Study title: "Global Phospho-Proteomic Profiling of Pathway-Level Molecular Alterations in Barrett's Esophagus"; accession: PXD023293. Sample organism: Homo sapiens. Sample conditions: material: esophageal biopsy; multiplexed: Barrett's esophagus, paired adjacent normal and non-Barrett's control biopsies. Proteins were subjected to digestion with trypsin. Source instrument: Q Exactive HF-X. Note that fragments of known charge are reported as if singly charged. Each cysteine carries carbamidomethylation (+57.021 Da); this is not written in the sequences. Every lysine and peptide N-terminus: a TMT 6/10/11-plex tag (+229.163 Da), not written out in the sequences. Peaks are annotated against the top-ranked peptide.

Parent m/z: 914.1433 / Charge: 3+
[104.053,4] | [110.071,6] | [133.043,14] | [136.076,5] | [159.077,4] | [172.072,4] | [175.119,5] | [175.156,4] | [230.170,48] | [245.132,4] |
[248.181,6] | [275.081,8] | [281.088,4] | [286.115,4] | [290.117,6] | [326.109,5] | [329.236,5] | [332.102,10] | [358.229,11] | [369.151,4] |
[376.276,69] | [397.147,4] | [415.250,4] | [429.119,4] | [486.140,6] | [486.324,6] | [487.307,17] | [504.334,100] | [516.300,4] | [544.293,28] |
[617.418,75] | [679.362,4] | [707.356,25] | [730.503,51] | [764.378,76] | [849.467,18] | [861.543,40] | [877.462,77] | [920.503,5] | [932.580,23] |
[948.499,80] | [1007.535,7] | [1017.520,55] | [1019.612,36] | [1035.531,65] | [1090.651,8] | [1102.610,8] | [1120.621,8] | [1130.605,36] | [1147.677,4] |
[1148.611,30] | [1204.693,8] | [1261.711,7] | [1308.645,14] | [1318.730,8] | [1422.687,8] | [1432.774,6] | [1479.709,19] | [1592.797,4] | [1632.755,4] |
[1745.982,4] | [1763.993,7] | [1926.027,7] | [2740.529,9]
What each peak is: {"376.276": "y1", "504.334": "y2", "617.418": "y3", "730.503": "y4", "861.543": "y5", "932.580": "y6", "1019.612": "y7", "1090.651": "y8", "1147.677": "y9", "1204.693": "y10", "1261.711": "y11", "1318.730": "y12", "1432.774": "y13", "1592.797": "y14", "358.229": "b1", "415.250": "b2", "544.293": "b3", "707.356": "b4", "764.378": "b5", "877.462": "b6", "948.499": "b7", "1035.531": "b8", "1148.611": "b9", "1308.645": "b10", "1422.687": "b11", "1479.709": "b12", "486.324": "y2-H2O", "487.307": "y2-NH3", "1130.605": "b9-H2O", "1632.755": "b15-H2O", "516.300": "a3", "679.362": "a4", "849.467": "a6", "920.503": "a7", "1007.535": "a8", "1120.621": "a9", "159.077": "internal AS", "172.072": "internal NG", "245.132": "internal ML", "275.081": "internal CN", "286.115": "internal NGGG", "290.117": "internal SAM", "332.102": "internal CNG", "104.053": "imm M", "133.043": "imm C(cam)", "136.076": "imm Y", "230.170": "tag ion"}
Sequence: QGEYGLASICNGGGGASAMLIQK
Confidence in the match: 99%
Modified residues: only the fixed ones; Calculated mass: 2739.4090 Da; Share of listed intensity explained: 89%; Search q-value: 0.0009; Species: Homo sapiens; Precursor neutral mass: 2739.408 Da; Order not shown by the fragments: none